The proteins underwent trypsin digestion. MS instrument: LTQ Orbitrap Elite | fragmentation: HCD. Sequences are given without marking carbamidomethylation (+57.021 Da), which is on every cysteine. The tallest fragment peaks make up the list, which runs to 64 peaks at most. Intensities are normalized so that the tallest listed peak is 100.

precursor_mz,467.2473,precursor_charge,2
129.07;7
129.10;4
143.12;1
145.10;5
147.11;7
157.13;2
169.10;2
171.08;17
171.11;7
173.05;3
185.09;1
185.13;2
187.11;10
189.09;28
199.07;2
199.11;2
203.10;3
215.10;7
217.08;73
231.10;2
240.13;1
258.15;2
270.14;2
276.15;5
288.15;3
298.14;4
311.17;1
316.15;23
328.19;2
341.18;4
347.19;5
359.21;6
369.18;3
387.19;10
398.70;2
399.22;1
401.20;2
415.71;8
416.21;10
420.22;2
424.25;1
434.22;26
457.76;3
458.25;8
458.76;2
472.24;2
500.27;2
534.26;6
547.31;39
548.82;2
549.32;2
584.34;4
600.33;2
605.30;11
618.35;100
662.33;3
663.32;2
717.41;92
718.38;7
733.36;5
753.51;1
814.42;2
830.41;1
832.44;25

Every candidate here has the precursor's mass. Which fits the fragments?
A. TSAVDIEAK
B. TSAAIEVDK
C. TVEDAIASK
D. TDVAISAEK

D: TDVAISAEK. Counting the matched b and y ions gives 5 for A, 3 for B, 3 for C and 13 for D.

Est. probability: 99%
Identified fragments: 147.11 is y1 +K; 276.15 is y2 +E; 347.19 is y3 +A; 434.22 is y4 +S; 547.31 is y5 +I; 618.35 is y6 +A; 717.41 is y7 +V; 359.21 is y7++; 832.44 is y8 +D; 217.08 is b2 +TD; 316.15 is b3 +V; 387.19 is b4 +A; 500.27 is b5 +I; 129.10 is y1-H2O; 258.15 is y2-H2O; 416.21 is y4-H2O; 600.33 is y6-H2O; 199.07 is b2-H2O; 298.14 is b3-H2O; 369.18 is b4-H2O; 189.09 is a2; 288.15 is a3; 458.25 is p-H2O++; 143.12 is internal-VA-CO; 157.13 is internal-AI-CO; 171.11 is internal-VA; 185.13 is internal-AI; 401.20 is internal-ISAE
Probable second peptide in the scan: DVIANASSR (2+, m/z 466.74): 215.10 is b2; 328.19 is b3; 399.22 is b4; 420.22 is y4; 534.26 is y5; 605.30 is y6; 718.38 is y7